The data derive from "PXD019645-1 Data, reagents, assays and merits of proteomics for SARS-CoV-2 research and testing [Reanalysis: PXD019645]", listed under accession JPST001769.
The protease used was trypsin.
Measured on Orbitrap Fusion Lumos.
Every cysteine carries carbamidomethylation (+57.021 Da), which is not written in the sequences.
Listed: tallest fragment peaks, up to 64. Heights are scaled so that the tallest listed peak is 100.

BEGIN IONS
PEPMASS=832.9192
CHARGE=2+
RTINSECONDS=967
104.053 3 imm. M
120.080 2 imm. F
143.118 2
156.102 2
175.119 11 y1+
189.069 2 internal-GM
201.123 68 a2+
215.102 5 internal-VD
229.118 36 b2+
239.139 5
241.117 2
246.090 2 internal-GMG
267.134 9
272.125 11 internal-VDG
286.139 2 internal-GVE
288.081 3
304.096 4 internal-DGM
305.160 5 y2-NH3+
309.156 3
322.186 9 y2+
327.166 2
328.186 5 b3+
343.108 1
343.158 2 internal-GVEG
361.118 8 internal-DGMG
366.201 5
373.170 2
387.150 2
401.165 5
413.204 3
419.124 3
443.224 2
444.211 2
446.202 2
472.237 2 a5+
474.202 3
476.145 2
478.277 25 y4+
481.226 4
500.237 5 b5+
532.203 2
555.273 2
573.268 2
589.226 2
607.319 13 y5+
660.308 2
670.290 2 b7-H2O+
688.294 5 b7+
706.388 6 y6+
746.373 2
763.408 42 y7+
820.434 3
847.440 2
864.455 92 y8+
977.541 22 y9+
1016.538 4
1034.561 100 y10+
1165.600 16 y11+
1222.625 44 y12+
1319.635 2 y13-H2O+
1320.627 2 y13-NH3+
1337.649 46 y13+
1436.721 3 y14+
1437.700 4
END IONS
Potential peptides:
1) DIVDGMGITGVEGVFR: very high, 99%
Molecular formula: C72H117N19O24S; Monoisotopic mass: 1663.8240 Da; Matched intensity: 87%; Bonds covered: 13 of 15; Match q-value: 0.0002; Observed mass: 1663.824 Da; Order taken from the database: D1-I2, G13-V14